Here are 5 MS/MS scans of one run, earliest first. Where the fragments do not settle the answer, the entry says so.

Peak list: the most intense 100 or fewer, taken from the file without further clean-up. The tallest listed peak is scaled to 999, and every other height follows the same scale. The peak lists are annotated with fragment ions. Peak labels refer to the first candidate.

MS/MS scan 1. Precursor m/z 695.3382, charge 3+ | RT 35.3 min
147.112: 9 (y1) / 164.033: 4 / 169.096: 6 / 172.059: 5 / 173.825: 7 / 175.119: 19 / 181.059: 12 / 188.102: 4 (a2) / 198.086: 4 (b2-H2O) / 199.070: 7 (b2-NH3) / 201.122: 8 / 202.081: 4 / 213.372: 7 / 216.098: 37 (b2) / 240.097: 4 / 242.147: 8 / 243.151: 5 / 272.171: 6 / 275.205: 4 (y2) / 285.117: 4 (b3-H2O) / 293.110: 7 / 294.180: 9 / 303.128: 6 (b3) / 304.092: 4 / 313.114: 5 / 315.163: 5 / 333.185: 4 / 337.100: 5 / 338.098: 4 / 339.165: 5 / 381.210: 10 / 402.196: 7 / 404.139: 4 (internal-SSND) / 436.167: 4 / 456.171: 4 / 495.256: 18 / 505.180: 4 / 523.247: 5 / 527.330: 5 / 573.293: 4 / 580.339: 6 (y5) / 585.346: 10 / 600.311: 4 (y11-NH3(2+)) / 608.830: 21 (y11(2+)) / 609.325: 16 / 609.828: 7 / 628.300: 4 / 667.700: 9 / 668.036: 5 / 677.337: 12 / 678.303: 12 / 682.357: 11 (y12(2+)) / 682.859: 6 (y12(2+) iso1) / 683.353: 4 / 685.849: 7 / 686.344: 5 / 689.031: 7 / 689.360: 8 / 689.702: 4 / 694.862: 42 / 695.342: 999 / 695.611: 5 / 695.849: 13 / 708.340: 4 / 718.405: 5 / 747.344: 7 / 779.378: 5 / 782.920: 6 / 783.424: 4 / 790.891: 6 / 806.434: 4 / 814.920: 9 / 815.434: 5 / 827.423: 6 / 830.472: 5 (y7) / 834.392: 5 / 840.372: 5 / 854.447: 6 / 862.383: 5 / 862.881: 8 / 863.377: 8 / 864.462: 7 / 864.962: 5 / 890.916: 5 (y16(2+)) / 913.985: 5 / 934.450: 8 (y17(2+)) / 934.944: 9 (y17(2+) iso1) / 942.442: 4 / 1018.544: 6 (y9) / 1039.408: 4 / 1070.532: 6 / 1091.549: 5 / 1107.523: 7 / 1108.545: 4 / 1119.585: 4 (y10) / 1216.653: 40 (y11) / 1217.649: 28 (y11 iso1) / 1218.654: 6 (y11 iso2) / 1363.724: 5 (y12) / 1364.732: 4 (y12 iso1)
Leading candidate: SQSSNDTFPTGMHIAAYKK picked at isotope +1
Posterior probability: 0.99
Other possibilities: none

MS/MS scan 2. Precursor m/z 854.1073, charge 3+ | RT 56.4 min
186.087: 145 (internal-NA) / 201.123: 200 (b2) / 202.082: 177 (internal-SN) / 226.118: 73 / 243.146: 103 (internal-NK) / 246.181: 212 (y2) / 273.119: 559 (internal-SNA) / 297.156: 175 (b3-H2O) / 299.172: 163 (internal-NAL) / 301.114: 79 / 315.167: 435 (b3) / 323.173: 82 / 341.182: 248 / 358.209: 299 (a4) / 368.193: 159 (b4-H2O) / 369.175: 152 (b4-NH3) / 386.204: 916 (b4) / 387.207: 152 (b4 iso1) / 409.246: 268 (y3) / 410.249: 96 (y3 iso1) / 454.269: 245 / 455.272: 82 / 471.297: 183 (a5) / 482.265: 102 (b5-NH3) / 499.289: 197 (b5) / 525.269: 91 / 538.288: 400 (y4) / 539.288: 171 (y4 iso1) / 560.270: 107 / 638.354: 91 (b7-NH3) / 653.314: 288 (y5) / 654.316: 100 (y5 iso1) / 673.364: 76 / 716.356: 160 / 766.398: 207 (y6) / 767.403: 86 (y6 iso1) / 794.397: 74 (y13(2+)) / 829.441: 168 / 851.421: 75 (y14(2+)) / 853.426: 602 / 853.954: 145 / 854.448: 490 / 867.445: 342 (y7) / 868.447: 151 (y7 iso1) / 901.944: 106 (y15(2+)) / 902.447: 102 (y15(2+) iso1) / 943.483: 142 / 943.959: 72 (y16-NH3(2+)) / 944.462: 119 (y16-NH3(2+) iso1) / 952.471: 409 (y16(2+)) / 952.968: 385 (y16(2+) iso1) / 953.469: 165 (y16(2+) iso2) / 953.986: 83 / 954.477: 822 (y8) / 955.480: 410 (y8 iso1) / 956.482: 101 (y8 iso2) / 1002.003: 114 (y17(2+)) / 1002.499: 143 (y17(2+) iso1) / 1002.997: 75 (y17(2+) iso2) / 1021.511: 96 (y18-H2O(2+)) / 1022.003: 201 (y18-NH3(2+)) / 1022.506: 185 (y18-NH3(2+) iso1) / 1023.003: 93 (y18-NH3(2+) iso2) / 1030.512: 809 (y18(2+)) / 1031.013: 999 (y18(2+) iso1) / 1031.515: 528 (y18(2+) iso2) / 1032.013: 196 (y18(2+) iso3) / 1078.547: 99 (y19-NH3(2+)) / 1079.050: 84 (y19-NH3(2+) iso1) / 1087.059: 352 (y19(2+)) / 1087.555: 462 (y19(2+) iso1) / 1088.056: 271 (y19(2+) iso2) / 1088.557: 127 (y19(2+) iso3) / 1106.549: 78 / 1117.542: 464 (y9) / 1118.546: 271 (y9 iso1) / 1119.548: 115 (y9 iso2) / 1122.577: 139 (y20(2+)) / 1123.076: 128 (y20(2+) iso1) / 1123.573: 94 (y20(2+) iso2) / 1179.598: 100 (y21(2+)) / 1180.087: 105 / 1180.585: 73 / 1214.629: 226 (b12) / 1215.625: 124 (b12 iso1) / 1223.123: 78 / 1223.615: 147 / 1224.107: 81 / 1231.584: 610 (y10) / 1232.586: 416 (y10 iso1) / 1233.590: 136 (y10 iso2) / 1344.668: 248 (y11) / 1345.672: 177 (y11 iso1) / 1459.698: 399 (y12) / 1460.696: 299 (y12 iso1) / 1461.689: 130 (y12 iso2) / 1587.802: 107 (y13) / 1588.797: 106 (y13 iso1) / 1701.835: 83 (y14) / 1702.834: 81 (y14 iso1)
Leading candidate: LSNALGVTTNKDINYSTLDEYVK picked at isotope +2
Posterior probability: 0.99
Other possibilities: none

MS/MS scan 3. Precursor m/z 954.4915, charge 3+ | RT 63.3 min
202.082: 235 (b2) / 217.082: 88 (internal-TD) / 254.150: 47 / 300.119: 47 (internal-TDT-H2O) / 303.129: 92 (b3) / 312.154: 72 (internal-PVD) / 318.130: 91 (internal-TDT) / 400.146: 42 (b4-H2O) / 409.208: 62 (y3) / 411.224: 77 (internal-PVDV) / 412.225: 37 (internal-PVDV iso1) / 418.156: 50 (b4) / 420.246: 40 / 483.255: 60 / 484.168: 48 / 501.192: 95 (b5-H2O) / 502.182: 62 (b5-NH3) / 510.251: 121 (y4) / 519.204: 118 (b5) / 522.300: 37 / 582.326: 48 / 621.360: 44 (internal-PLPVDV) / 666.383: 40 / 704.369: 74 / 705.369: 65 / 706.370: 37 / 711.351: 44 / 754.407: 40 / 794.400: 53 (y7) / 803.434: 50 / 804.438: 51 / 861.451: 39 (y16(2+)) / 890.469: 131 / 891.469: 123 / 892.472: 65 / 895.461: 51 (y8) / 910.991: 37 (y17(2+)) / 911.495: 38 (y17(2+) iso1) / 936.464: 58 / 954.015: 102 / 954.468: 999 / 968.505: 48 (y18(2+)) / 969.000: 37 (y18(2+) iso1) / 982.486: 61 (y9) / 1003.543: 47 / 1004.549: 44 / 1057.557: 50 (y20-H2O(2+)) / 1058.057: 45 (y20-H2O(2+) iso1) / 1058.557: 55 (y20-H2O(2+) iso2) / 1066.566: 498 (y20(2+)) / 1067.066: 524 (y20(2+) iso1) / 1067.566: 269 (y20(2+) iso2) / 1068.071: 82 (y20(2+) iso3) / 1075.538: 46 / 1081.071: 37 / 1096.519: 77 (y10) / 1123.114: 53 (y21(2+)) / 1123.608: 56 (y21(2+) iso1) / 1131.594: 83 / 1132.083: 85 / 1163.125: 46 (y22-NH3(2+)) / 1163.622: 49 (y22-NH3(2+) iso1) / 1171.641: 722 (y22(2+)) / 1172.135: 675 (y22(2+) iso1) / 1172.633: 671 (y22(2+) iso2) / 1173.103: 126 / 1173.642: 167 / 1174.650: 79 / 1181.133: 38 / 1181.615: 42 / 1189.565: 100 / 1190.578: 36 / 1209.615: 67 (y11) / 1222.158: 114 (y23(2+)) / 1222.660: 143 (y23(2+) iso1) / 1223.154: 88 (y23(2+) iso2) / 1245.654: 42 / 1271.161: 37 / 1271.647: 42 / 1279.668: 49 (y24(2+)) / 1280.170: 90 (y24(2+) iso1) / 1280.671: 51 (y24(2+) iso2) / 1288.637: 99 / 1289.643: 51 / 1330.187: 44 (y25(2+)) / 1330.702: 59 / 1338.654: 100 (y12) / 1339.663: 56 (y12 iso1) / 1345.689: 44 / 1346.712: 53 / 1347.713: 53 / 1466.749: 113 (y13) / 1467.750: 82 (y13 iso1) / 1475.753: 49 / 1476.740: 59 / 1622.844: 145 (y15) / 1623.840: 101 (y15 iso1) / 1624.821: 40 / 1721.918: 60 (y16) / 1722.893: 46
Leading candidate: SNTDTPLPVDVVGVKELNSTGQVTFDK picked at isotope +1
Posterior probability: 0.99
Other possibilities: none

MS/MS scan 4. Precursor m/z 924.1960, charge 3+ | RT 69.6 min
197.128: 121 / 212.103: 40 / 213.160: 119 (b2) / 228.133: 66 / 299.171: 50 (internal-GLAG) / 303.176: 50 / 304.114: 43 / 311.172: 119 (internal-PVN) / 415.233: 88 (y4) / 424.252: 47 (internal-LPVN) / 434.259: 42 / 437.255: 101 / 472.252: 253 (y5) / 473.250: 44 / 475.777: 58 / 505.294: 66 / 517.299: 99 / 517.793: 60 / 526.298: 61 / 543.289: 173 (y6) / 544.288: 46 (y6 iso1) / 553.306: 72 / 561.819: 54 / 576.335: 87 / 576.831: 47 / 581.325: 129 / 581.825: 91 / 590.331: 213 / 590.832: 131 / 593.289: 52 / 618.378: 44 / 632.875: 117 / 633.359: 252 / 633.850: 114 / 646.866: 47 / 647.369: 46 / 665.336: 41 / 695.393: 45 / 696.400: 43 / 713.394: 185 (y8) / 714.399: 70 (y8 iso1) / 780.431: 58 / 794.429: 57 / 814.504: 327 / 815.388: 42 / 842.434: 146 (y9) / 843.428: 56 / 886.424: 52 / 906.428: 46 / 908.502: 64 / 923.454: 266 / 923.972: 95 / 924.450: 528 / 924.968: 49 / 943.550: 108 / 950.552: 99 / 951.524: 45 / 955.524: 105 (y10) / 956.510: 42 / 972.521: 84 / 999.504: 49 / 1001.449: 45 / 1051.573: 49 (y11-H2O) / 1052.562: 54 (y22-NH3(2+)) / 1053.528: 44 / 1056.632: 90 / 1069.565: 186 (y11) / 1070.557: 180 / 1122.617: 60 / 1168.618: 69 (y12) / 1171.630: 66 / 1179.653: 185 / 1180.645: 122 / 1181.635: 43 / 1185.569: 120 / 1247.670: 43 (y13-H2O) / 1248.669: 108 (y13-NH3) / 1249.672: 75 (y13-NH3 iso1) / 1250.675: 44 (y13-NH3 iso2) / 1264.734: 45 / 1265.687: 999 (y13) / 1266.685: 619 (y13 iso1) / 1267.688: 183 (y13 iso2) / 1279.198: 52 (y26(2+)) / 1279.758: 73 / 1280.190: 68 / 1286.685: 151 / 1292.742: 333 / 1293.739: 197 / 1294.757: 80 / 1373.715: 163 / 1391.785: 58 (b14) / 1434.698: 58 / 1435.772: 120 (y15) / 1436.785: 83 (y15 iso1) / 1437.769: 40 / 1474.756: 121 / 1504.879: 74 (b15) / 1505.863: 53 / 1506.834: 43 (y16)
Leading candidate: VIPPNKPVFGLTAGLPVNLEGLAGPNGK picked at isotope +1
Posterior probability: 0.75
Other possibilities: VIPPN(+0.98)KPVFGLTAGLPVNLEGLAGPNGK (confidence 0.20)
A deamidated peptide is hard to tell from a heavier isotope of the unmodified one.

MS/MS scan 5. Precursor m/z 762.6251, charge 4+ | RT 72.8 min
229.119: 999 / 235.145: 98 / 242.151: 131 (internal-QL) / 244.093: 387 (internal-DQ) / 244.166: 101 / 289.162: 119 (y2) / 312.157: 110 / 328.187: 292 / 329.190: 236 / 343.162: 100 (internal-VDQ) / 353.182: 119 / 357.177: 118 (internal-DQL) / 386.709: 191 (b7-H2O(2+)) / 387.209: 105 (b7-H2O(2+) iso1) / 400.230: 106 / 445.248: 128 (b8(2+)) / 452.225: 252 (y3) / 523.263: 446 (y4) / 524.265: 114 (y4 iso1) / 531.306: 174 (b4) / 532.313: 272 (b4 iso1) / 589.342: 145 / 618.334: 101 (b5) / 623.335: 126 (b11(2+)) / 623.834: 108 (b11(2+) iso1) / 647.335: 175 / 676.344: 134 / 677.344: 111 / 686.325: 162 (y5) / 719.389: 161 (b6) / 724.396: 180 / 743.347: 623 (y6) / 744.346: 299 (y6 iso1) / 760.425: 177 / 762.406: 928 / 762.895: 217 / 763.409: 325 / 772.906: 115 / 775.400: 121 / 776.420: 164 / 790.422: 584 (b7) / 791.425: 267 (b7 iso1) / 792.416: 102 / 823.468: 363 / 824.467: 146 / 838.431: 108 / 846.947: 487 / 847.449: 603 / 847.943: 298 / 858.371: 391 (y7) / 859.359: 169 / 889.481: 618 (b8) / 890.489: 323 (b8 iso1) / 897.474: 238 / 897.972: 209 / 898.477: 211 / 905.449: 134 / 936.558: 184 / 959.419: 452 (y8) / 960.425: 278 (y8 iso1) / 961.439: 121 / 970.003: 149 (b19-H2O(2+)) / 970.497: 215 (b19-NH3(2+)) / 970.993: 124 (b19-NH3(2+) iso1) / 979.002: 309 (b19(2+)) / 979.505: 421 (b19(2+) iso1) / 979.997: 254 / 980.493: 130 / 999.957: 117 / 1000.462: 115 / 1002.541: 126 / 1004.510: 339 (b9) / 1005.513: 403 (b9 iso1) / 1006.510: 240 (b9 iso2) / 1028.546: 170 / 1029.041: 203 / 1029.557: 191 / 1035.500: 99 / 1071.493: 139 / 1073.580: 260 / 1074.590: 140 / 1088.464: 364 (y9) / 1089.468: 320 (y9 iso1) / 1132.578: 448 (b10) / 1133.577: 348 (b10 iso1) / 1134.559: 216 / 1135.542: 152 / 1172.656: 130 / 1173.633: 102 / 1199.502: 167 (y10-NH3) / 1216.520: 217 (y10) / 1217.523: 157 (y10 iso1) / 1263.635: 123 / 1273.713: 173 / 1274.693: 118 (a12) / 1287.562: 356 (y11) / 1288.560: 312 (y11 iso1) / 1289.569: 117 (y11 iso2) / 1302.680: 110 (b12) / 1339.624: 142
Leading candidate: RNFLSTAVDQLGVGGEIAQETDGYAYNR picked at isotope +3
Posterior probability: 0.99
Other possibilities: none

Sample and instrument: The specimen is from Maribacter sp. MAR_2009_72. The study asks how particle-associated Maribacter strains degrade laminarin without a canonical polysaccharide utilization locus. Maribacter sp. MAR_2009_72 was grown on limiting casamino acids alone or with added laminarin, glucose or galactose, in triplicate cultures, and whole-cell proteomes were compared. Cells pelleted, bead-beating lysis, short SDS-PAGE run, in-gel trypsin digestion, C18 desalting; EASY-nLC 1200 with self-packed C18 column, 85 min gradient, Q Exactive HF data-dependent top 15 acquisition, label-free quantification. Sample conditions: strain: MAR_2009_72 (DSM 29384); material: cells; medium: HaHa_100V with 0.3 g/L casamino acids; treatment: galactose; dose: 2 g/L; time: harvest at OD600 0.25. Proteolytic enzyme: trypsin. Precursors were fragmented using HCD; instrument: Q Exactive HF.